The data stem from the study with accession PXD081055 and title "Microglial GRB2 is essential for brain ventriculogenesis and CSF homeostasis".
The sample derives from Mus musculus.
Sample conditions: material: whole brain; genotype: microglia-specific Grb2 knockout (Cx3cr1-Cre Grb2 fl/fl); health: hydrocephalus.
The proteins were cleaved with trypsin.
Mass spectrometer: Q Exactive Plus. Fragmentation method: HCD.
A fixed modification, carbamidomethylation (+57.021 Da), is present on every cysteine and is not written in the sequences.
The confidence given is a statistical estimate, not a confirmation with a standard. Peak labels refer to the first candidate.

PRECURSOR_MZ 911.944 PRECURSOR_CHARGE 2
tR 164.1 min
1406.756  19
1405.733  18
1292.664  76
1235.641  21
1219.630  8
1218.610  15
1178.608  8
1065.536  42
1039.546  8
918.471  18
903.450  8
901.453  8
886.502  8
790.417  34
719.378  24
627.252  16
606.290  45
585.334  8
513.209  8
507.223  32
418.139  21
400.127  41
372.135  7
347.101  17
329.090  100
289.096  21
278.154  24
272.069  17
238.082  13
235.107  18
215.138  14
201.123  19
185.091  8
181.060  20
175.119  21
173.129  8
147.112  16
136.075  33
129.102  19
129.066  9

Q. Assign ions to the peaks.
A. 147.112 y1 +K, 278.154 y2 +M, 507.223 y4 +ND, 606.290 y5 +V, 719.378 y6 +I, 790.417 y7 +A, 918.471 y8 +Q, 1065.536 y9 +F, 1235.641 y11 +GL, 1292.664 y12 +G, 1405.733 y13 +L, 347.101 b3 +ECG, 418.139 b4 +A, 129.102 y1-H2O, 901.453 y8-NH3, 1218.610 y11-NH3, 272.069 b2-H2O, 329.090 b3-H2O, 400.127 b4-H2O, 513.209 b5-H2O, 627.252 b7-H2O, 129.066 internal GA, 289.096 internal CGA

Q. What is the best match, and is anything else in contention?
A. ECGALGGLFQAIVNDMK [very strong, 99%]